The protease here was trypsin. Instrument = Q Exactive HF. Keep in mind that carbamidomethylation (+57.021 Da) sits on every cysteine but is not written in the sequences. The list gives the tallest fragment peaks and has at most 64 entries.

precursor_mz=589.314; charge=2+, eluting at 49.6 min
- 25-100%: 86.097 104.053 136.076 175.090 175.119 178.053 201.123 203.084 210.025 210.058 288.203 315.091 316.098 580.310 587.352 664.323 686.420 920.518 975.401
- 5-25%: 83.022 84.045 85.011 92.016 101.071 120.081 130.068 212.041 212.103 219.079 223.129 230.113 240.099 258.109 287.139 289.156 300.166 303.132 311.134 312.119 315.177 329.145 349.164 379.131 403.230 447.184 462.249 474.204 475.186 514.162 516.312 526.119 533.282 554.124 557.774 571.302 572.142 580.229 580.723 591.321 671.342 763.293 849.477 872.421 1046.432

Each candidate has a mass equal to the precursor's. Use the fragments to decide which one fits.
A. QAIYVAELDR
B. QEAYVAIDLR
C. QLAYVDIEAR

B: QEAYVAIDLR.

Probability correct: 0.99
Fragment assignments:
| m/z | ion |
|---|---|
| 175.119 | y1 |
| 288.203 | y2 |
| 403.230 | y3 |
| 516.312 | y4 |
| 587.352 | y5 |
| 686.420 | y6 |
| 849.477 | y7 |
| 920.518 | y8 |
| 258.109 | b2 |
| 329.145 | b3 |
| 240.099 | b2-H2O |
| 311.134 | b3-H2O |
| 312.119 | b3-NH3 |
| 475.186 | b4-NH3 |
| 872.421 | b8-H2O |
| 101.071 | a1 |
| 230.113 | a2 |
| 580.310 | prec-H2O++ |
| 84.045 | immonium E-H2O |
| 86.097 | immonium L/I |
| 136.076 | immonium Y |